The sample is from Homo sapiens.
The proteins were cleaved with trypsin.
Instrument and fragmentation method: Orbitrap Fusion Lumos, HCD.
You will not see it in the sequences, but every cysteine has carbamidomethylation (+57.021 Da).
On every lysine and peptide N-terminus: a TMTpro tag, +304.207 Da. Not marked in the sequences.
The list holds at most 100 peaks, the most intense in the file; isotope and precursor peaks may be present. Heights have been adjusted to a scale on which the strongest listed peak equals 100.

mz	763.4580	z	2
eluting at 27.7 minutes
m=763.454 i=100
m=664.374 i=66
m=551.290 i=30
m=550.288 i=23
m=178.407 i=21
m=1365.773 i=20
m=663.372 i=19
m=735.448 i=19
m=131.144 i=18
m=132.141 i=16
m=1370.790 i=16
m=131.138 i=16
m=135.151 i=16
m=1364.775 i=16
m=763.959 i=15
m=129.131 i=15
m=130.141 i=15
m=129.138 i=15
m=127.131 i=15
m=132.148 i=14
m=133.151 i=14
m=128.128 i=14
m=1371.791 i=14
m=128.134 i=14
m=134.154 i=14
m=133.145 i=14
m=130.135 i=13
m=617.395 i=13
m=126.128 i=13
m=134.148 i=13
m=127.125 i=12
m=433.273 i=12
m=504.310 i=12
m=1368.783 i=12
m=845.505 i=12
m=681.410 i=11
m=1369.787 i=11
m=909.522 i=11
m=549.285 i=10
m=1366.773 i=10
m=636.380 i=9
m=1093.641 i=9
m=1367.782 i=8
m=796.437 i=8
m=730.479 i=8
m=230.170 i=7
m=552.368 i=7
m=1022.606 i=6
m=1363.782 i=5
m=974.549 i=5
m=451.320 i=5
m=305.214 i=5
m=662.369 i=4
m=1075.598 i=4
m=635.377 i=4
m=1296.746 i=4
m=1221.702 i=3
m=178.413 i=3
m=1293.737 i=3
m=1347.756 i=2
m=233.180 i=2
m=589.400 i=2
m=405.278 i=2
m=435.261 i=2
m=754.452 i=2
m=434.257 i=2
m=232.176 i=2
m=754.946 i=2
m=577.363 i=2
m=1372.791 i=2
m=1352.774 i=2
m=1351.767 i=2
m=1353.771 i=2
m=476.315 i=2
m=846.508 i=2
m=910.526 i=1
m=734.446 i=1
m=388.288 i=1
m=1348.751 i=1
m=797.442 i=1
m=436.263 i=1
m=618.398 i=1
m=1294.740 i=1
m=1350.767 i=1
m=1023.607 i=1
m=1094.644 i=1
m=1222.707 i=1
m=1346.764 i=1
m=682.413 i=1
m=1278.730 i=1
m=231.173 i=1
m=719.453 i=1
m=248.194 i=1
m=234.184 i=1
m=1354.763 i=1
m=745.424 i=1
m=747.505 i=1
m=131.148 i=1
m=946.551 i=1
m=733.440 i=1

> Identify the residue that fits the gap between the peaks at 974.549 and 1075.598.
Between the peaks lies a gap of 101.049, matching threonine (T), for which the residue mass is 101.048.

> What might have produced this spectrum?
{"QAILDETK": "secure"}

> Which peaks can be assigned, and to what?
451.320 is y1+ +K; 552.368 is y2+ +T; 681.410 is y3+ +E; 796.437 is y4+ +D; 909.522 is y5+ +L; 1022.606 is y6+ +I; 1093.641 is y7+ +A; 433.273 is b1+ +Q; 504.310 is b2+ +A; 617.395 is b3+ +I; 730.479 is b4+ +L; 845.505 is b5+ +D; 974.549 is b6+ +E; 1075.598 is b7+ +T; 405.278 is a1+; 476.315 is a2+; 589.400 is a3+; 946.551 is a6+; 754.452 is precursor-H2O++; 763.454 is precursor++; 305.214 is whole tag; 126.128 is reporter ion; 127.125 is reporter ion; 127.131 is reporter ion; 128.128 is reporter ion; 128.134 is reporter ion; 129.131 is reporter ion; 129.138 is reporter ion; 130.135 is reporter ion; 130.141 is reporter ion; 131.138 is reporter ion; 131.144 is reporter ion; 131.148 is reporter ion; 132.141 is reporter ion; 132.148 is reporter ion; 133.145 is reporter ion; 133.151 is reporter ion; 134.148 is reporter ion; 134.154 is reporter ion; 135.151 is reporter ion; 618.398 is b3+ isotope; 682.413 is y3+ isotope; 763.959 is precursor++ isotope; 797.442 is y4+ isotope; 846.508 is b5+ isotope; 910.526 is y5+ isotope; 1023.607 is y6+ isotope; 1094.644 is y7+ isotope

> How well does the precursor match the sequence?
The expected m/z is 763.4577, making the error +0.4 ppm.

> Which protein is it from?
Annexin A1 (ANXA1, P04083), residues 325 to 332.

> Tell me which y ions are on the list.
y1, y2, y3, y4, y5, y6 and y7.